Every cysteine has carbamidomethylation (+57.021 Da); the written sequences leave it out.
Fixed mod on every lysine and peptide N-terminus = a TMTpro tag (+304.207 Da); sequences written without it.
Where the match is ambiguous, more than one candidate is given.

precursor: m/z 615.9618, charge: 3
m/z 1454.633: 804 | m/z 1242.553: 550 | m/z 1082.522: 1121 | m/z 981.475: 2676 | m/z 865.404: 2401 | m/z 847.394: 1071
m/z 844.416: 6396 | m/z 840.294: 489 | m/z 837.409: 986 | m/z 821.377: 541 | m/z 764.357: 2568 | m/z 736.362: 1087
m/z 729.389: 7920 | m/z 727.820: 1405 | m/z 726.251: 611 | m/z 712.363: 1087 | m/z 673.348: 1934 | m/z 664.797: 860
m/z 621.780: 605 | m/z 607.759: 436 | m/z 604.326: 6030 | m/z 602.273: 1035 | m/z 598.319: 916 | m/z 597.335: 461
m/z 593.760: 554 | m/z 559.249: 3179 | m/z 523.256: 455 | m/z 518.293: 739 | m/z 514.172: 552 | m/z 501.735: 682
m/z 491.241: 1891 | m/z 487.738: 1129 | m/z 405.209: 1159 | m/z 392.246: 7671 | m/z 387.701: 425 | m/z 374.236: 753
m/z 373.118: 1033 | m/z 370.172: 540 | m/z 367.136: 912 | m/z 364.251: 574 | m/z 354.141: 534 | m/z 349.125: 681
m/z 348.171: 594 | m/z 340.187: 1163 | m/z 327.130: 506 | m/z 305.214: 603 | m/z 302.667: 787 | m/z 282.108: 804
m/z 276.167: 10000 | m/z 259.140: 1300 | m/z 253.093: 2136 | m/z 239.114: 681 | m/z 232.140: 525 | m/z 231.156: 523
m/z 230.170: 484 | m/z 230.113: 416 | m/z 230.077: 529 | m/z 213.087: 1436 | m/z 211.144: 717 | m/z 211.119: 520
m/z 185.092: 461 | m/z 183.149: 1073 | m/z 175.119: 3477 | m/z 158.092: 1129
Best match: SPDCTHDNPLETR
Estimated probability: 99%
Not ruled out: none
Formula: C69[13C]7H121N21[15N]2O28S | Calculated mass: 1844.8648 Da | Precursor mass error: -0.6 ppm | Observed mass: 1844.864 Da
Ions assigned: 158.092 y1-NH3+, 175.119 y1+, 183.149 int PL-CO, 185.092 int PD-CO, 211.119 int TH-CO, 211.144 int PL, 213.087 int PD, 230.077 int DN, 239.114 int TH, 253.093 int HD, 259.140 y2-NH3+, 276.167 y2+, 305.214 cleaved tag, 327.130 int DNP, 340.187 int PLE, 354.141 int THD, 364.251 a1+, 367.136 int HDN, 373.118 int PDC, 392.246 b1+, 405.209 y3+, 491.241 y8++, 501.735 b6++, 514.172 int DCTH, 518.293 y4+, 559.249 b7++, 597.335 y5-H2O+, 598.319 y5-NH3+, 604.326 b3+, 607.759 b8-NH3++, 621.780 y10++, 664.797 b9++, 712.363 y6-NH3+, 726.251 int PDCTHD, 727.820 y12++, 729.389 y6+, 736.362 a4+, 764.357 b4+, 837.409 a5+, 844.416 y7+, 847.394 b5-H2O+, 865.404 b5+, 981.475 y8+, 1082.522 y9+, 1242.553 y10+, 1454.633 y12+

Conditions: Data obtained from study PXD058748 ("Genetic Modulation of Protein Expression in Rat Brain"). The material is from Rattus norvegicus. Experimental condition: material: whole brain. The digesting enzyme was trypsin. Instrument: Orbitrap Fusion, HCD.